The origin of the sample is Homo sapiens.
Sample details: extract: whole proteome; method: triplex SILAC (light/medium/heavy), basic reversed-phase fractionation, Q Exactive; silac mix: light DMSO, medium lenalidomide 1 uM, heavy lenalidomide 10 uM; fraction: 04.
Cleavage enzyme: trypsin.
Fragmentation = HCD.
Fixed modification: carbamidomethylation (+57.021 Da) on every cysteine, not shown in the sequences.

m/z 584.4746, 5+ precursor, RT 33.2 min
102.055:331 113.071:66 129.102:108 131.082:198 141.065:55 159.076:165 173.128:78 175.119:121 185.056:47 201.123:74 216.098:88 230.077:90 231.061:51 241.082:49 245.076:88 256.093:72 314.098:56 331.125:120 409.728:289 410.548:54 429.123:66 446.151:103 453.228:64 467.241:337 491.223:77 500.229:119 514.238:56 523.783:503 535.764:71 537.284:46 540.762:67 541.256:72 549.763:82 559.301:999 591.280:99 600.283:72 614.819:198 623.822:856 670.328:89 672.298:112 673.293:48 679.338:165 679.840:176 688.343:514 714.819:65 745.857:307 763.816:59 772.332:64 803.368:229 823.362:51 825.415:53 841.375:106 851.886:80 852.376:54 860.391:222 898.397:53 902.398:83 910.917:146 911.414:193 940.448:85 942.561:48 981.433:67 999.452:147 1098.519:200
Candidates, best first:
- ASN(+0.98)GNARPETVTNDDEEALDEETKRR - 95%
Modifications: deamidation on N3
Calculated mass: 2917.3286 Da
Mass error: +2.8 ppm
Share of listed intensity explained: 86%
Bonds covered: 15 of 25
Protein match: RNA-binding protein 25 (RBM25, P49756)
Neutral mass: 2917.337 Da
Peak identities: 559.30 = y9^2, 623.82 = y10^2, 688.34 = y11^2, 523.78 = y8^2, 467.24 = y7^2, 102.06 = imm(E), 745.86 = y12^2, 409.73 = y6^2, 803.37 = y13^2, 860.39 = y14^2, 1098.52 = b11, 131.08 = a2, 614.82 = y10-H2O^2, 911.41 = y15^2 M+1, 679.84 = y11-H2O^2 M+1, 159.08 = b2, 679.34 = y11-H2O^2, 999.45 = b10, 910.92 = y15^2, 175.12 = y1, 331.13 = b4, 500.23 = b10^2, 446.15 = internal-TNDD, 591.28 = b12-H2O^2, 230.08 = internal-ND, 245.08 = internal-DE, 216.10 = internal-TN, 902.40 = y15-NH3^2, 549.76 = b11^2, 851.89 = y14-NH3^2, 173.13 = internal-TV-CO, 491.22 = b10-H2O^2, 201.12 = internal-TV, 256.09 = b3-H2O, 600.28 = b12^2, 981.43 = b10-H2O, 540.76 = b11-H2O^2, 714.82 = b14^2, 772.33 = b15^2, 763.82 = b15-NH3^2, 314.10 = b4-NH3, 141.07 = b2-H2O, 898.40 = b9, 231.06 = internal-DD